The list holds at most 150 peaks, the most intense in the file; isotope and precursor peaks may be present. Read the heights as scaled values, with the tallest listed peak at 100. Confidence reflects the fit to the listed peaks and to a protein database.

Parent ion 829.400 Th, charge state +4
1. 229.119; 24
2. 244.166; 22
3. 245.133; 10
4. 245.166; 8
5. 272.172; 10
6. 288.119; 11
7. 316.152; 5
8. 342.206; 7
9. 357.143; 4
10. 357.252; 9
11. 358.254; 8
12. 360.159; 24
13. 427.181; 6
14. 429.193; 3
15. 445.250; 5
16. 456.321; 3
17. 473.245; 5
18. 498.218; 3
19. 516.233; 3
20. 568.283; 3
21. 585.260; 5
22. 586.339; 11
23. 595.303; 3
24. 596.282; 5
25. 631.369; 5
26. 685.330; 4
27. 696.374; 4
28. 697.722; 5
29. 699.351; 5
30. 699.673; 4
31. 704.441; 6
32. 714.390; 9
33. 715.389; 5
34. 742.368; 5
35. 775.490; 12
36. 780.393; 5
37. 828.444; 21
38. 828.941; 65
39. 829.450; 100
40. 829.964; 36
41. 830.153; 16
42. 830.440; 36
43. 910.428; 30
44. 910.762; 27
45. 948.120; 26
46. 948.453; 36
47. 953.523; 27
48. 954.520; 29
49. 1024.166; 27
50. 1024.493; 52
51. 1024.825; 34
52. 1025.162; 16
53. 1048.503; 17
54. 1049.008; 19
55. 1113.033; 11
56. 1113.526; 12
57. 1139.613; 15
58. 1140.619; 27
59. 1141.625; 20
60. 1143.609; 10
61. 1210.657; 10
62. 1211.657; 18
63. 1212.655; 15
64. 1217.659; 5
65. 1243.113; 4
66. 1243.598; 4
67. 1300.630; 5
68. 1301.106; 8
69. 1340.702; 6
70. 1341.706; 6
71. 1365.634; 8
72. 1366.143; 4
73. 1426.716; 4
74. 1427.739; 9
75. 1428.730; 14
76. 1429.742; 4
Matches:
1. MLDLLEDFLEHEGYKYERIDGGITGNMR | fairly high, 90%
Elemental formula: C145H224N38O47S2
Calculated monoisotopic mass: 3313.5747 Da
Intensity explained: 36%
Cleavages seen: 9 of 27
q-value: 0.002
Protein match: Chromodomain-helicase-DNA-binding protein 4 (Chd4, Q6PDQ2)
Residues: 1071-1098
Taxon: Mus musculus
Measured neutral mass: 3313.571 Da
Order not fixed by the main ion series: M1-L2, F8-L9, H11-E17, R18-R28
Annotated peaks:
- 245.13: b2
- 342.21: internal LDL
- 360.16: b3
- 445.25: a4
- 473.25: b4
- 586.34: b5
- 595.30: y11 2+
- 699.35: y18 3+
- 742.37: y19 3+
- 910.43: y23 3+
- 910.76: y23 3+ 13C
- 948.12: y24 3+
- 948.45: y24 3+ 13C
- 1024.17: y26 3+
- 1024.49: y26 3+ 13C
- 1024.83: y26 3+ 13C2
- 1025.16: y26 3+ 13C3
- 1048.50: y18 2+
- 1049.01: y18 2+ 13C
- 1113.03: y19 2+
- 1113.53: y19 2+ 13C
- 1243.11: y21 2+
- 1300.63: y22 2+

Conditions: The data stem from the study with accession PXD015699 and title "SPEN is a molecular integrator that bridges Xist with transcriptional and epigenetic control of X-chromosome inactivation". Taxon: Mus musculus. Peptides were generated by digestion with trypsin. Precursors were fragmented using HCD; instrument: Q Exactive HF-X.